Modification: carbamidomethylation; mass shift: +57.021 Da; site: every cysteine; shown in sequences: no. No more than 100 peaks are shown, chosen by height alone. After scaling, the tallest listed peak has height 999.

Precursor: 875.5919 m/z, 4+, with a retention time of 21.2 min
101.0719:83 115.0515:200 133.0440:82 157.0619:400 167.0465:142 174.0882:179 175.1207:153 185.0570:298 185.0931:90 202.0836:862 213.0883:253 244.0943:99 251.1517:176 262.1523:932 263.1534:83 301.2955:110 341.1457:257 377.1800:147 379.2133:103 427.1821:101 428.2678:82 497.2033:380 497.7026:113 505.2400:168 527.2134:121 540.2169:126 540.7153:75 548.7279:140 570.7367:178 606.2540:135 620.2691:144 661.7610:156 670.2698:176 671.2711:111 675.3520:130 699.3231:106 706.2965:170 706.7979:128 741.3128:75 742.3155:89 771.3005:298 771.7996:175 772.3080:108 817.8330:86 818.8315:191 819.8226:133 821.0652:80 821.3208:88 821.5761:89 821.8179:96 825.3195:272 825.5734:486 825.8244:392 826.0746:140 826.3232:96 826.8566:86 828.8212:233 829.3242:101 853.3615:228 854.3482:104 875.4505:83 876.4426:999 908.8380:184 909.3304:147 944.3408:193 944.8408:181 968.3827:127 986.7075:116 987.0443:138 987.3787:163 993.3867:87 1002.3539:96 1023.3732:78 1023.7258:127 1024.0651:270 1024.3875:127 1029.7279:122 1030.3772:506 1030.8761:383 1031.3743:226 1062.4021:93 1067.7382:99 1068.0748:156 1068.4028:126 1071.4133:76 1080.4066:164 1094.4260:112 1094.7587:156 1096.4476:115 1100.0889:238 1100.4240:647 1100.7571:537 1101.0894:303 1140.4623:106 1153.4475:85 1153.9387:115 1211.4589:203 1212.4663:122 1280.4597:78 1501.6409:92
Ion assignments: y1 (175.1207), y2 (262.1523), y3 (377.1800), y4 (505.2400), y6 (699.3231), y8 (853.3615), y8++ (427.1821), y9 (968.3827), y10 (1096.4476), y10++ (548.7279), y11 (1211.4589), y12++ (670.2698), y14++ (771.3005), y15++ (828.8212), y16++ (908.8380), y17++ (944.3408), y19++ (1030.3772), y21++ (1153.4475), y27+++ (986.7075), y29+++ (1067.7382), y30+++ (1100.0889), y30++++ (825.3195), b2 (202.0836), b10++ (540.2169), b19++ (1023.3732), y12-NH3++ (661.7610), y15-H2O++ (819.8226), y20-NH3++ (1071.4133), b2-NH3 (185.0570), a2 (174.0882), int. PD-CO (185.0931), int. PD (213.0883), int. DQ (244.0943), int. PDQ (341.1457), int. PDQAD (527.2134), Imm-Q (101.0719), Imm-C(cam) (133.0440), y2 iso1 (263.1534), b10++ iso1 (540.7153), y14++ iso1 (771.7996), y14++ iso2 (772.3080), y30++++ iso1 (825.5734), y30++++ iso2 (825.8244), y30++++ iso3 (826.0746), y15++ iso1 (829.3242), y17++ iso1 (944.8408), y27+++ iso1 (987.0443), y27+++ iso2 (987.3787), y19++ iso1 (1030.8761), y19++ iso2 (1031.3743), y29+++ iso1 (1068.0748), y29+++ iso2 (1068.4028), y30+++ iso1 (1100.4240), y30+++ iso2 (1100.7571), y30+++ iso3 (1101.0894), y11 iso1 (1212.4663)
Peptide call: SNPDQADVDHDFVGDACDSDQDQDGD[Dehydrated]GHQDSR
Chance of being right: 0.85
Other possibilities: none of these (0.15)
Modified residues: dehydration on D26
Elemental formula: C136H195N45O63S
Mass error: +6.5 ppm
Protein match: Cartilage oligomeric matrix protein (COMP, P49747)

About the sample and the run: Biological source: Homo sapiens. Recorded for this sample: material: explant culture medium; clinical group: normal (Collins grade 0-1); treatment: mechanical injury + TNF-alpha/IL-6/sIL-6R; dose: 60% strain impact; 25 ng/mL TNF-alpha + 50 ng/mL IL-6 + 250 ng/mL sIL-6R; time: pooled medium days 3-21; medium: low-glucose phenol red-free DMEM. Proteolysis: trypsin. Spectra were recorded on Q Exactive HF-X using HCD fragmentation.